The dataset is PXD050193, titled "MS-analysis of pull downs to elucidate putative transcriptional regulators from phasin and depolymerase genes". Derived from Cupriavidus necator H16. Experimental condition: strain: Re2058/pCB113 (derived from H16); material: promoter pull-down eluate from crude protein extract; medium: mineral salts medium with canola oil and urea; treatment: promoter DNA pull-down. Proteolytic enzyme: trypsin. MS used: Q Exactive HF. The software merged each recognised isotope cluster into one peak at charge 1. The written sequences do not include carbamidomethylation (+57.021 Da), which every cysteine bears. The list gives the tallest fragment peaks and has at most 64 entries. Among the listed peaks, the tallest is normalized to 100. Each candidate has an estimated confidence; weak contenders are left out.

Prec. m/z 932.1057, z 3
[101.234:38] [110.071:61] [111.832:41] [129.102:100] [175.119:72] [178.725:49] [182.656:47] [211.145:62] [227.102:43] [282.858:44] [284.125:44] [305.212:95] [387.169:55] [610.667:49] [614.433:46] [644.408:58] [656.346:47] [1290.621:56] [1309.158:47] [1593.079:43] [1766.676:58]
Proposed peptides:
- LPEGMKEPSPPM(ox)GHEDTDADAIATIR (speculative)
- LPEGM(ox)KEPSPPMGHEDTDADAIATIR (speculative)
The fragments leave the site open.
Fragment annotation, taking the likeliest candidate:
* 110.071 = imm. H
* 175.119 = y1+
* 211.145 = b2+
* 284.125 = internal PEG
* 644.408 = y6+
* 656.346 = b6+
* 1290.621 = y12+